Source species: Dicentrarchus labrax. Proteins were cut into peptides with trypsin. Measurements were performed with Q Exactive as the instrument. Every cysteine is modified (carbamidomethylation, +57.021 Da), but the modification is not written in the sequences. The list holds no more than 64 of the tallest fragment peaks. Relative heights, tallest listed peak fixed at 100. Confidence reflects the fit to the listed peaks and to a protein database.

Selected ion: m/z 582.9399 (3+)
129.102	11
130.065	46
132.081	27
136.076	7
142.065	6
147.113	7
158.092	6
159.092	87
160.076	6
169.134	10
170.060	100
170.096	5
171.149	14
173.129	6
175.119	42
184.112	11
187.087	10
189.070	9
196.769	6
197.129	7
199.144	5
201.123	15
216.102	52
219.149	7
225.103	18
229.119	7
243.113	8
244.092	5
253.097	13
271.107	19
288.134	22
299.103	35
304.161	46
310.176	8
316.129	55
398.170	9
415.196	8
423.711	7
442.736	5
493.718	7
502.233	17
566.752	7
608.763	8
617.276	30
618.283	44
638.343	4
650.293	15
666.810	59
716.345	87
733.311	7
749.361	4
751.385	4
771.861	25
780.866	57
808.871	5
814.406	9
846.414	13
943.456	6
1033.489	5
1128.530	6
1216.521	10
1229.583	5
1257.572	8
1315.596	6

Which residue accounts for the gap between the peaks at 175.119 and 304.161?
A gap of 129.042 fits glutamate (E), residue mass 129.043.

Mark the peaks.
159.092 -> imm. W, 716.345 -> y12++, 666.810 -> y11++, 780.866 -> y13++, 316.129 -> b2, 304.161 -> y2, 618.283 -> y5, 175.119 -> y1, 617.276 -> y10++, 771.861 -> y13-H2O++, 288.134 -> a2, 502.233 -> y8++, 201.123 -> internal-VT, 171.149 -> internal-VV-CO, 1216.521 -> y10-NH3, 608.763 -> y10-NH3++, 415.196 -> b3, 493.718 -> y8-NH3++, 733.311 -> y6, 229.119 -> internal-EV, 566.752 -> y9++, 1315.596 -> y11-NH3, 158.092 -> y1-NH3, 173.129 -> internal-VT-CO, 199.144 -> internal-VV, 244.092 -> internal-EN

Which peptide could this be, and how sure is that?
1. WEVVTENRDGQEER: 0.99